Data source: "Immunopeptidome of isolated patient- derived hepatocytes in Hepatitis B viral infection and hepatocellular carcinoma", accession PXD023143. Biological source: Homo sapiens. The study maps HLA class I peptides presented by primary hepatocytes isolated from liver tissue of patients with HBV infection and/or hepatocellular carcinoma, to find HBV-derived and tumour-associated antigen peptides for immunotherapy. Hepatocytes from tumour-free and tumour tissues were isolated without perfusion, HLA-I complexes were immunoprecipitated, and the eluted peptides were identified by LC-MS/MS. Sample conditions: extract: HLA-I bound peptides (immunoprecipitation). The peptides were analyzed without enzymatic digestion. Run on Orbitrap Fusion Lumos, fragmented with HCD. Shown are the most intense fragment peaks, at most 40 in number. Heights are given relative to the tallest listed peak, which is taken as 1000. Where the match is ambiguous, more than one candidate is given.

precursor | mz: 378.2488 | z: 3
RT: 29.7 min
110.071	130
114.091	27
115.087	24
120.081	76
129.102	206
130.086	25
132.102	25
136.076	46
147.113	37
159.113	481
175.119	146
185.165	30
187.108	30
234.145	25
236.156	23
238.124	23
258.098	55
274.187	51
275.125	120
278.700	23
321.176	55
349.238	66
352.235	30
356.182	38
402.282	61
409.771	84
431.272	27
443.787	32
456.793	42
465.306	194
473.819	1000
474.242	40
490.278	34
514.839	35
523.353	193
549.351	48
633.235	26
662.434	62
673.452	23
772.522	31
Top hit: SVKRLFKVR
Match confidence: firm
PTMs: none | Elemental formula: C52H93N17O11 | Monoisotopic mass: 1131.7240 Da | Mass error: +0.5 ppm | Explained intensity: 68% | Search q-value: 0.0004 | Source protein: Protein zwilch homolog (ZWILCH, Q9H900) | Location: 335-343 | Protein's organism: Homo sapiens | Neutral mass: 1131.725 Da
Fragment annotation: {"Imm-F": 120.08, "a2": 159.11, "y1": 175.12, "b2": 187.11, "b4++": 236.16, "y2": 274.19, "y8+++": 349.24, "y3": 402.28, "y6++": 409.77, "y7-NH3++": 465.31, "y7++": 473.82, "y8-NH3++": 514.84, "y8++": 523.35, "y4": 549.35, "y5": 662.43}